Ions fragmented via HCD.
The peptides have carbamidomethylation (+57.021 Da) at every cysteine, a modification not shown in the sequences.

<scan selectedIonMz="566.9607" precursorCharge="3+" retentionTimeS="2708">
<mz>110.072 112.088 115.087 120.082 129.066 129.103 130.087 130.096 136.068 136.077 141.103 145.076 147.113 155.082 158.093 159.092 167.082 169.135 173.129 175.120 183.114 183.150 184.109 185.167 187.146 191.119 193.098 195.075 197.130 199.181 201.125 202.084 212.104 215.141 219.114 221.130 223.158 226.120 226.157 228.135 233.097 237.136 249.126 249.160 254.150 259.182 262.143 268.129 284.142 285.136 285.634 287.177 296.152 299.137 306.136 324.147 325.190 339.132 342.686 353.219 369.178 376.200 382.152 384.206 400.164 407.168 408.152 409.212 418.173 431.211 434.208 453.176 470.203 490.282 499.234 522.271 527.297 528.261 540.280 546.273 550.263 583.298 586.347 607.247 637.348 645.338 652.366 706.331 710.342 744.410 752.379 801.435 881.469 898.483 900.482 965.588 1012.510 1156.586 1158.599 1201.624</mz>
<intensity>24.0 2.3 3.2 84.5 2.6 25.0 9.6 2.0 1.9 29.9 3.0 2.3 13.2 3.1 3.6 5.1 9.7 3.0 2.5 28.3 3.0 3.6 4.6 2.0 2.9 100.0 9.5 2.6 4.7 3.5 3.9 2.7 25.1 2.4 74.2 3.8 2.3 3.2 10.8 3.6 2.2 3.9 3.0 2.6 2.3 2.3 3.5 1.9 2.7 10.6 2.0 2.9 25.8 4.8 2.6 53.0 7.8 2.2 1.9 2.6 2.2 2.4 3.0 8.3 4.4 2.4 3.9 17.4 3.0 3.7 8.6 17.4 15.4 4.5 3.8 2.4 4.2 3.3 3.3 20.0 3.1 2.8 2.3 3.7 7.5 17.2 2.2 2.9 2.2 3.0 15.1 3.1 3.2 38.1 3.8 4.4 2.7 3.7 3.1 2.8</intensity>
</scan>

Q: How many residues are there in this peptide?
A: The peptide is 16 residues long.

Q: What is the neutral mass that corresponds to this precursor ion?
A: In daltons, 1697.860, from (m/z − 1.00728) × 3.

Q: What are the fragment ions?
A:
147.113	y1
262.143	y2
409.212	y3
546.273	y4
645.338	y5
744.410	y6
801.435	y7
898.483	y8
1012.510	y9
1156.586	y11
219.114	b2
129.103	y1-H2O
130.087	y1-NH3
528.261	y4-H2O
881.469	y8-NH3
191.119	a2
155.082	internal-PG
184.109	internal-PN-CO
202.084	internal-NS
212.104	internal-PN
237.136	internal-VH
254.150	internal-PGV
285.136	internal-HF
299.137	internal-PNS
325.190	internal-LPN
353.219	internal-PGVV
384.206	internal-VHF
400.164	internal-HFD
470.203	internal-PNSGN
490.282	internal-PGVVH
499.234	internal-VHFD
637.348	internal-PGVVHF
110.072	H immonium
120.082	F immonium

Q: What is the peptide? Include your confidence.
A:
#1 AFLPNSGNPGVVHFDK | 99%